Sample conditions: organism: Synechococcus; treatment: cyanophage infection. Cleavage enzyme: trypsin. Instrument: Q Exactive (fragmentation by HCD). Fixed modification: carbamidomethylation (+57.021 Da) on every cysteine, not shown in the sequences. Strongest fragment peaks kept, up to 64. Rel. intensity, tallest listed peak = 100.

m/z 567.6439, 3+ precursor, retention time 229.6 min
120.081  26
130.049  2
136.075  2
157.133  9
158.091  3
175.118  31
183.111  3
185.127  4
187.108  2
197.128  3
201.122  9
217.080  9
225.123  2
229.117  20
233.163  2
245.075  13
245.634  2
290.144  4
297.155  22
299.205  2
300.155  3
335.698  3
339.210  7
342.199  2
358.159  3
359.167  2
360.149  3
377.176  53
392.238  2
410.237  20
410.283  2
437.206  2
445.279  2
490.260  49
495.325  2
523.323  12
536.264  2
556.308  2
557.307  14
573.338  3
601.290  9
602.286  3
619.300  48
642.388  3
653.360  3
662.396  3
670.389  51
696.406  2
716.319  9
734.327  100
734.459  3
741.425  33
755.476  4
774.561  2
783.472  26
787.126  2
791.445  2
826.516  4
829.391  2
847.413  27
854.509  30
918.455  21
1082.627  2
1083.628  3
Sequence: IPAQLFLALDELSDR, secure
Molecular formula: C77H125N19O24
Mass error: -2.7 ppm
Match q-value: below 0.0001
Neutral mass: 1699.910 Da
Labelled peaks: 120.081: imm(F), 157.133: int. LA-CO, 158.091: y1-NH3+, 175.118: y1+, 183.111: int. LS-H2O, 185.127: int. LA, 201.122: int. LS, 217.080: int. DE-CO, 229.117: int. LD, 245.075: int. DE, 245.634: y4++, 290.144: y2+, 297.155: int. PAQ, 300.155: int. ALD, 358.159: int. LDE, 359.167: y3-H2O+, 360.149: y3-NH3+, 377.176: y3+, 410.237: b4+, 445.279: int. LFLA, 490.260: y4+, 495.325: a5+, 523.323: b5+, 557.307: int. PAQLF, 601.290: y5-H2O+, 619.300: y5+, 653.360: b6-NH3+, 670.389: b6+, 716.319: y6-H2O+, 734.327: y6+, 755.476: a7+, 783.472: b7+, 826.516: a8+, 847.413: y7+, 854.509: b8+, 918.455: y8+, 1082.627: b10+, 1083.628: b10+ iso1